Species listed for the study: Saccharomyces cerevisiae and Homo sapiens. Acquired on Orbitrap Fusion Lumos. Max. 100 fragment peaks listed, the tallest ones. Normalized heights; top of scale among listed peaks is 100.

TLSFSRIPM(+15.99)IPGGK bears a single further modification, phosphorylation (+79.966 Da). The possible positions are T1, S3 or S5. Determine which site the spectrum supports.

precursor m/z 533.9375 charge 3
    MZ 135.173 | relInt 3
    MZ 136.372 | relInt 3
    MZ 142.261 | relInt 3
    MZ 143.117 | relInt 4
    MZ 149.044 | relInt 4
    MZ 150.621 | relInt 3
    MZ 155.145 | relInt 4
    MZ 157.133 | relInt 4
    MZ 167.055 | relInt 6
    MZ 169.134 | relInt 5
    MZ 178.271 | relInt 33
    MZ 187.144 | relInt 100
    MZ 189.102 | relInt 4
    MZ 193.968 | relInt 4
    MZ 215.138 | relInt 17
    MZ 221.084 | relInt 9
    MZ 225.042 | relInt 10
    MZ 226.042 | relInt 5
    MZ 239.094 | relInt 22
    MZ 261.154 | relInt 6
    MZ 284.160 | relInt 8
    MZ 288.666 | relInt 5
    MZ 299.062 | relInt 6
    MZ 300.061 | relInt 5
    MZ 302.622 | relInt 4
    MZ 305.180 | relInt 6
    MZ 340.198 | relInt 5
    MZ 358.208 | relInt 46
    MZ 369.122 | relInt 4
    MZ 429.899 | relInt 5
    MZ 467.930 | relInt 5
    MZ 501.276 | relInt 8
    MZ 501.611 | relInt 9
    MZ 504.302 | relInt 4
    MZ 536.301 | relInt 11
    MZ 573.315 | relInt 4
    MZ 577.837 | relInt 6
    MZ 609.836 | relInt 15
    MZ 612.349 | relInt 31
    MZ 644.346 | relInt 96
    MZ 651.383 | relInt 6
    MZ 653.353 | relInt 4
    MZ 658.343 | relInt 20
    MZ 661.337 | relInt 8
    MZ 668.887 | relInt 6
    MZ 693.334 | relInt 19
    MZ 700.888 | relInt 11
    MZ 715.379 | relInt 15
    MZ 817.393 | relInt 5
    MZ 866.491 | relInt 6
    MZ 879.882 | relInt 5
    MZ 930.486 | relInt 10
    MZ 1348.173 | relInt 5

S3 is the modified position, so the peptide reads TLS(+79.97)FSRIPM(+15.99)IPGGK. ion(s): b2 at 215.138 and y12^2 at 693.334 | fits: S3 | does not fit: T1. A fit to y10^2 at 536.301 and y11^2 at 609.836 is obtained with S3 and not with S5.

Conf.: 0.98
Matched peaks:
187.144 → a2
215.138 → b2
261.154 → y3
284.160 → b3-H3PO4
340.198 → y4-H2O
358.208 → y4
501.276 → parent-H3PO4^3
501.611 → parent-H3PO4^3 iso1
504.302 → y10-CH4SO^2
536.301 → y10^2
577.837 → y11-CH4SO^2
609.836 → y11^2
644.346 → y12-H3PO4^2
651.383 → y7-CH4SO
661.337 → y12-CH4SO^2
693.334 → y12^2
700.888 → y13-H3PO4^2
715.379 → y7